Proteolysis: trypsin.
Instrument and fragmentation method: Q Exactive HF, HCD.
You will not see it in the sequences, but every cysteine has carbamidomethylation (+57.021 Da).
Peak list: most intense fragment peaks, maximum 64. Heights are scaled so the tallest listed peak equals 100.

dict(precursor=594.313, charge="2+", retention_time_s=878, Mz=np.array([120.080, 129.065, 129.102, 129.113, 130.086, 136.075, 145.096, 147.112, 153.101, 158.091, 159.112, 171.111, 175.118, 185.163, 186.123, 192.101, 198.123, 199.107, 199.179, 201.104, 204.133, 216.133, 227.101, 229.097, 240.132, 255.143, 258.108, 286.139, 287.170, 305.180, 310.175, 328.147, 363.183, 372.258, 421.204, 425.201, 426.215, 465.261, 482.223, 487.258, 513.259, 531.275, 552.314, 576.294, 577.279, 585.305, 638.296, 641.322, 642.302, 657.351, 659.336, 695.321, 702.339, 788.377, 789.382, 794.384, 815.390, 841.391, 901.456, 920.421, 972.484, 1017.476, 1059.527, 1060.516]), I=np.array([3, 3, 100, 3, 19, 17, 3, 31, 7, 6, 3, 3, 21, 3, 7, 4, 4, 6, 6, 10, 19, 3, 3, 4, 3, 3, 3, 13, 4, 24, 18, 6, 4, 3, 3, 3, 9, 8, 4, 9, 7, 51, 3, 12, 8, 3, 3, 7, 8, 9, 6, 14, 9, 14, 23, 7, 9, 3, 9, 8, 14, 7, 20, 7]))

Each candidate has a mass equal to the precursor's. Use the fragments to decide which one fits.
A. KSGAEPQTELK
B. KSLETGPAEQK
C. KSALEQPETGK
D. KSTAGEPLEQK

Choice C, KSALEQPETGK.

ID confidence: confident, 99%
Fragment matches:
ion	m/z
y1-H2O+	129.102
y1-NH3+	130.086
y1+	147.112
y2-H2O+	186.123
b2-H2O+	198.123
b2-NH3+	199.107
y2+	204.133
b2+	216.133
b3+	287.170
y3+	305.180
internal PET	328.147
y5-H2O+	513.259
y5+	531.275
prec-H2O++	585.305
y6-H2O+	641.322
y6-NH3+	642.302
b6+	657.351
y6+	659.336
y7+	788.377
y8+	901.456
y9+	972.484
y10+	1059.527
Another precursor seems to contribute: YTQVGPDHNR [z=2] - y1+ 175.118, y3+ 426.215, y5+ 638.296, y6+ 695.321, y7+ 794.384